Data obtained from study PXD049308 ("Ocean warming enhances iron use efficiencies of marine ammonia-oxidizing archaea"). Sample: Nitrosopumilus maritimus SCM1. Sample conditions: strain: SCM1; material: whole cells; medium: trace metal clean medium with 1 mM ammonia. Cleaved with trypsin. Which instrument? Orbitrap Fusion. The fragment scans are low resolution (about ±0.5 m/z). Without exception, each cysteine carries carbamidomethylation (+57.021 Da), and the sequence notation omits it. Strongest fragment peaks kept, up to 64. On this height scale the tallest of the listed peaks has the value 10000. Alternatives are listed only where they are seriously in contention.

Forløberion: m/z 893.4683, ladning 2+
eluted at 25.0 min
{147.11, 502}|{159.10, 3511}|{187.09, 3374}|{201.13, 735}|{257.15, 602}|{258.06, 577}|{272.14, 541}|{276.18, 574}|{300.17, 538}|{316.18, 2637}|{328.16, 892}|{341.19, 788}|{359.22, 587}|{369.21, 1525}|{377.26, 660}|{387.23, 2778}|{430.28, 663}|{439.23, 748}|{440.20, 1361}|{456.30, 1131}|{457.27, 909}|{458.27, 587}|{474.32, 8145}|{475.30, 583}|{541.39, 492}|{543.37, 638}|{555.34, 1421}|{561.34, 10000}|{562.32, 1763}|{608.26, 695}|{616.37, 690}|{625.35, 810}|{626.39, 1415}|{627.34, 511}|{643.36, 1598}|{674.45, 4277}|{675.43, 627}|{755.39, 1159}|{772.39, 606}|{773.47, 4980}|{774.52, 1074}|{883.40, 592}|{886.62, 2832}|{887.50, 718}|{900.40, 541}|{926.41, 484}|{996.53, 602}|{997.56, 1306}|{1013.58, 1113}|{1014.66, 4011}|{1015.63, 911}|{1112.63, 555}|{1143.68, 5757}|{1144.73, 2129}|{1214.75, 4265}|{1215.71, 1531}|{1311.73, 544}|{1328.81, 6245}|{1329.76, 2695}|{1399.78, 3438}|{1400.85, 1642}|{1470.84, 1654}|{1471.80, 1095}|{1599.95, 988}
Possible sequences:
1. SVEAANAEQIVLSPTEK, 99%
Mods: none
Elemental formula: C76H128N20O29
Calculated mass: 1784.9156 Da
Precursor error: +3.6 ppm
From protein: AAA family ATPase, CDC48 subfamily (Nmar_0011, A9A502)
Taxon: Nitrosopumilus maritimus
Neutral mass: 1784.922 Da
Explained peaks:
* 561.34 = y(5)
* 474.32 = y(4)
* 1328.81 = y(12)
* 1143.68 = y(10)
* 773.47 = y(7)
* 674.45 = y(6)
* 1214.75 = y(11)
* 1014.66 = y(9)
* 159.10 = a(2)
* 1399.78 = y(13)
* 187.09 = b(2)
* 886.62 = y(8)
* 387.23 = b(4)
* 1329.76 = y(12) M+1
* 316.18 = b(3)
* 1144.73 = y(10) M+1
* 562.32 = y(5) M+1
* 1470.84 = y(14)
* 1400.85 = y(13) M+1
* 643.36 = b(7)
* 1215.71 = y(11) M+1
* 369.21 = b(4)-H2O
* 555.34 = b(6)-NH3
* 626.39 = b(7)-NH3
* 440.20 = b(5)-H2O
* 997.56 = y(9)-NH3
* 755.39 = b(8)-NH3
* 456.30 = y(4)-H2O
* 1013.58 = b(10)
* 1471.80 = y(14) M+1
* 774.52 = y(7) M+1
* 1599.95 = y(15)
* 1015.63 = y(9) M+1
* 625.35 = b(7)-H2O
* 887.50 = y(8) M+1
* 430.28 = a(5)
* 377.26 = y(3)
* 543.37 = y(5)-H2O
* 675.43 = y(6) M+1
* 772.39 = b(8)
* 996.53 = b(10)-NH3
* 883.40 = b(9)-NH3
* 458.27 = b(5)
* 475.30 = y(4) M+1
* 276.18 = y(2)
* 1112.63 = b(11)
* 1311.73 = y(12)-NH3
* 900.40 = b(9)
* 627.34 = b(7)-NH3 M+1
* 147.11 = y(1)